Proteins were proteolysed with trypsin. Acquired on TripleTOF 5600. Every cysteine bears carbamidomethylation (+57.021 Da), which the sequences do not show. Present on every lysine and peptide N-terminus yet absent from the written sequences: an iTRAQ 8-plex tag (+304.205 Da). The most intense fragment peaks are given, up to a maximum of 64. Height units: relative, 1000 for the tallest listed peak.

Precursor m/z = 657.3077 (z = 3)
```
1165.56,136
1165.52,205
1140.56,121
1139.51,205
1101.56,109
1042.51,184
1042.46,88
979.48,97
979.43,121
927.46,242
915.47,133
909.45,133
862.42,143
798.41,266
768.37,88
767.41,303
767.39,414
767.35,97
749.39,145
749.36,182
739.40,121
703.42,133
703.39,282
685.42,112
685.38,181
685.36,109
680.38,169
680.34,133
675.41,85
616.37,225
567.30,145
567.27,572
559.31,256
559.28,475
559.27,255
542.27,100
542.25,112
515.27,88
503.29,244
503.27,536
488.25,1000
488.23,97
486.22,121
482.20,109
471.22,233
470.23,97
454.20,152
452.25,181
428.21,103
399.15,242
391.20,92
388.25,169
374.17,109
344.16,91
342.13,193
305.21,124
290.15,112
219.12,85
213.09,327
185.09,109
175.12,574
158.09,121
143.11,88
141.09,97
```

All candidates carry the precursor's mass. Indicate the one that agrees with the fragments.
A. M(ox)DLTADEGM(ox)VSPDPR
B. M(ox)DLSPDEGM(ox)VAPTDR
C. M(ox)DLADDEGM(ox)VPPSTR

Result: B, M(ox)DLSPDEGM(ox)VAPTDR. Matched b and y ions per candidate: 3 for A, 11 for B and 3 for C.

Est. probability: 99%
Labelled peaks:
  175.12 y1
  290.15 y2
  305.21 whole tag
  342.13 int(PDE)
  374.17 y3-NH3
  391.20 y3
  452.25 b1
  470.23 y4-H2O
  471.22 y4-NH3
  488.25 y4
  542.25 y5-NH3
  559.28 y5
  567.27 b2
  616.37 b3-CH4SO
  703.39 b4-CH4SO
  739.40 a4
  749.39 b4-H2O
  767.39 b4
  798.41 y8-CH4SO
  862.42 y8
  927.46 y9-CH4SO
  979.48 b6
  1165.52 b8